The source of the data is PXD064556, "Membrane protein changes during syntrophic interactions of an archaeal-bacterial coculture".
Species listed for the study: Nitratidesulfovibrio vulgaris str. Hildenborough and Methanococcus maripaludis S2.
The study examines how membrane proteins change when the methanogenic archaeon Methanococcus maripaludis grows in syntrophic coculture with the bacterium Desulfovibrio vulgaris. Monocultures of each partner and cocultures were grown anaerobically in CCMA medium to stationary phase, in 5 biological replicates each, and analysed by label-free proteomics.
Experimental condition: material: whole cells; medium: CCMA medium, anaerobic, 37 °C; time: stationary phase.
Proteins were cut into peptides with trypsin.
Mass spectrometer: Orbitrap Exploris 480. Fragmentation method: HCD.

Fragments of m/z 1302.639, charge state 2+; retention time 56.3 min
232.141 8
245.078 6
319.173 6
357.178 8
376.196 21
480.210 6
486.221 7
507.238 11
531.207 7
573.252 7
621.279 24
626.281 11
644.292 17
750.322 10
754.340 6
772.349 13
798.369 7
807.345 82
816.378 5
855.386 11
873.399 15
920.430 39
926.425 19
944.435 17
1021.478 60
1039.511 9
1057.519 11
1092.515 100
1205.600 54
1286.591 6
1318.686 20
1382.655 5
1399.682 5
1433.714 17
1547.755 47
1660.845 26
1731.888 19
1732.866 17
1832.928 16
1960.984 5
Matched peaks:
232.141	y2 +GR
319.173	y3 +S
376.196	y4 +G
507.238	y5 +M
621.279	y6 +N
750.322	y7 +E
807.345	y8 +G
920.430	y9 +L
1021.478	y10 +T
1092.515	y11 +A
1205.600	y12 +I
1318.686	y13 +I
1433.714	y14 +D
1547.755	y15 +N
1660.845	y16 +I
1731.888	y17 +A
1832.928	y18 +T
1960.984	y19 +Q
357.178	b4
486.221	b5 +E
573.252	b6 +S
644.292	b7 +A
772.349	b8 +Q
873.399	b9 +T
944.435	b10 +A
1057.519	b11 +I
1286.591	b13 +ND
1399.682	b14 +I
626.281	b7-H2O
754.340	b8-H2O
855.386	b9-H2O
926.425	b10-H2O
1039.511	b11-H2O
1382.655	b14-NH3
245.078	int(DE)
Peptide candidates: {"GALDESAQTAINDIIATLGENMGSGR": 0.99}
Modified residues: none; Chemical formula: C106H178N32O42S; Theoretical neutral mass: 2603.2497 Da; Explained intensity: 95%; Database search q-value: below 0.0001; From protein: Elongation factor Ts (tsf, Q72DQ6); Residues whose order the peaks leave open: G1-D4, G25-R26